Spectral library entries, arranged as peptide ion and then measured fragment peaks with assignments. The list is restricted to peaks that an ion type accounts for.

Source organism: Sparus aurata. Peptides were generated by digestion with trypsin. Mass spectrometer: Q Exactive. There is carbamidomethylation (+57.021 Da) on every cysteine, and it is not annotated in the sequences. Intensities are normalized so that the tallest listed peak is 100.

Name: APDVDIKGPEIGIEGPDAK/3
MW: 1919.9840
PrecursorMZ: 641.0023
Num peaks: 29
141.10 62 a(2)
147.11 42 y(1)
169.10 33 b(2)
185.09 25 internal PD-CO
187.11 26 internal DV-CO
201.12 18 y(2)-NH3
213.09 100 internal PD
215.10 18 internal DV
218.15 66 y(2)
284.12 58 b(3)
330.13 45 internal DVD
427.18 35 internal PDVD
430.23 20 y(4)
487.25 67 y(5)
540.26 19 internal PDVDI
598.28 17 y(6)-H2O
616.29 55 y(6)
617.32 43 y(18)³⁺
655.85 32 y(13)²⁺
712.39 24 y(14)²⁺
729.37 19 y(7)
769.90 19 y(15)²⁺
786.39 88 y(8)
819.44 19 y(16)²⁺
819.94 22 y(16)²⁺ iso1
876.95 44 y(17)²⁺
899.48 23 y(9)
1125.57 27 y(11)
1182.59 74 y(12)
P(correct): 0.99

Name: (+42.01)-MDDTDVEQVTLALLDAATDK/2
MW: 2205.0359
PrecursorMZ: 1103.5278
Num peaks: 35
174.06 36 b(1)
203.06 11 internal DD-CO
231.06 33 internal DD
258.11 11 internal EQ
262.14 15 y(2)
289.08 18 b(2)
314.10 43 internal DDT-H2O
332.11 26 internal DDT
357.17 12 internal VEQ
363.18 35 y(3)
404.11 41 b(3)
434.22 23 y(4)
447.13 84 internal DDTD
487.15 34 b(4)-H2O
505.16 50 b(4)
505.26 52 y(5)
602.17 63 b(5)-H2O
620.18 82 b(5)
620.28 54 y(6)
719.25 73 b(6)
733.37 42 y(7)
830.28 12 b(7)-H2O
846.45 51 y(8)
848.29 27 b(7)
917.49 65 y(9)
1030.58 30 y(10)
1075.42 26 b(9)
1131.62 100 y(11)
1230.69 37 y(12)
1341.72 17 y(13)-NH3
1358.75 31 y(13)
1469.77 11 y(14)-H2O
1470.77 12 y(14)-NH3
1487.78 59 y(14)
1586.85 12 y(15)
P(correct): 0.99

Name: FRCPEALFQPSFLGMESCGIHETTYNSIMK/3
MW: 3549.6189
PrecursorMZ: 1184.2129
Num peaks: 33
276.13 9 internal FQ
278.15 42 y(2)
314.15 9 internal PSF-H2O
332.16 9 internal PSF
391.24 7 y(3)
478.27 8 y(4)
575.28 12 b(9)²⁺
592.31 9 y(5)
612.29 18 y(10)²⁺
690.30 12 b(5)
761.34 16 b(6)
820.87 11 y(14)²⁺
825.91 8 b(14)²⁺
856.42 8 y(7)
874.43 31 b(7)
957.47 23 y(8)
1021.49 34 b(8)
1086.51 26 y(9)
1121.55 13 a(9)
1149.55 100 b(9)
1178.54 9 parent-NH3³⁺
1201.55 16 y(21)²⁺
1223.57 36 y(10)
1333.63 8 b(11)
1393.68 11 y(12)
1480.71 16 b(12)
1553.71 9 y(13)
1571.70 10 b(27)-H2O²⁺
1593.79 16 b(13)
1640.73 15 y(14)
1769.78 9 y(15)
1957.85 18 y(17)
2328.06 10 b(20)
P(correct): 0.99

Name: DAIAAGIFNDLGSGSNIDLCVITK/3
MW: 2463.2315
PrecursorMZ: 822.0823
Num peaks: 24
185.13 23 internal AI
187.07 49 b(2)
200.14 16 internal NI-CO
201.12 29 internal DL-CO
228.13 18 internal NI
229.12 16 internal DL
242.15 23 internal AGI
248.16 41 y(2)
272.16 17 a(3)
300.15 84 b(3)
361.24 35 y(3)
371.19 46 b(4)
377.14 38 internal FND
460.31 21 y(4)
488.21 17 internal DLCV
499.25 40 b(6)
620.34 35 y(5)
733.42 40 y(6)
848.45 100 y(7)
961.54 31 y(8)
1162.61 17 y(10)
1219.63 25 y(11)
1306.66 19 y(12)
1363.68 49 y(13)
P(correct): 0.99

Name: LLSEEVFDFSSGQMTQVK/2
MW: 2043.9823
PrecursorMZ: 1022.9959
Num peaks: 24
147.11 34 y(1)
189.09 20 internal SE-CO
199.18 66 a(2)
201.12 28 internal LS
217.08 48 internal SE
227.17 29 b(2)
229.12 34 internal EV
259.09 28 internal EE
346.12 56 internal SEE
445.19 19 internal SEEV
459.21 22 internal LSEE
475.29 50 y(4)
554.28 20 b(5)-H2O
606.33 23 y(5)
791.41 46 y(7)
878.44 28 y(8)
965.47 67 y(9)
1112.54 50 y(10)
1227.57 77 y(11)
1374.63 94 y(12)
1375.63 100 y(12) iso1
1473.69 28 y(13)
1474.70 33 y(13) iso1
1602.73 20 y(14)
P(correct): 0.99

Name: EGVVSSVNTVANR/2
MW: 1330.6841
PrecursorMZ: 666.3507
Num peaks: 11
102.05 29 a(1)
169.06 19 b(2)-H2O
175.12 49 y(1)
187.07 61 b(2)
258.14 28 a(3)
286.14 44 b(3)
360.20 17 y(3)
674.35 36 y(6)
860.45 38 y(8)
947.49 100 y(9)
1046.55 35 y(10)
P(correct): 0.99